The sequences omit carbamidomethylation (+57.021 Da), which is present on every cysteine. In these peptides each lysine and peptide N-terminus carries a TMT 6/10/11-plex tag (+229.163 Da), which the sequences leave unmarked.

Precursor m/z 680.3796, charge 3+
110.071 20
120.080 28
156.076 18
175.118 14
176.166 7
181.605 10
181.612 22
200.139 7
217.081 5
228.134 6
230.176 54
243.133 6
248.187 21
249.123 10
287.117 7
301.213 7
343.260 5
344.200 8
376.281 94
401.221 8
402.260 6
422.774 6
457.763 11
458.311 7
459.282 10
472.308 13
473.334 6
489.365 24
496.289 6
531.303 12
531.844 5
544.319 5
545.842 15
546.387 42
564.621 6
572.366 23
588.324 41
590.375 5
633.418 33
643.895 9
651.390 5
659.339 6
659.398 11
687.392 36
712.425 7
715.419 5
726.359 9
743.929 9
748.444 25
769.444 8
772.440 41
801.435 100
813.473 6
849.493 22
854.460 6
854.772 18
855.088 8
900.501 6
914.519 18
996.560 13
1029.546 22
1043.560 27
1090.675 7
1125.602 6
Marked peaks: y1 376.281 | y2 489.365 | y3 546.387 | y4 633.418 | y5 748.444 | y6 849.493 | y7 996.560 | y8 1125.602 | b1 301.213 | b2 402.260 | b3 531.303 | b4 588.324 | b5 687.392 | b6 801.435 | b7 914.519 | b8 1043.560 | a5 659.398 | internal-NI-28 200.139 | internal-NI 228.134 | internal-IE 243.133 | internal-FT 249.123 | Imm-F 120.080
Candidate: ATEGVNIEFTDSGIK (99%)
Modifications: only the fixed ones; Elemental formula: C84[13C]8H149N19[15N]2O30; Theoretical neutral mass: 2038.0988 Da; Bond coverage: 14 of 14; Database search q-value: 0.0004; Protein match: ATP-dependent protease ATPase subunit HslU (hslU, P0A6H6); Taxon: Escherichia coli; Residues the ladder does not order: none

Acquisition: Sample from Escherichia coli. enzyme=trypsin. Instrument: Orbitrap Fusion, HCD.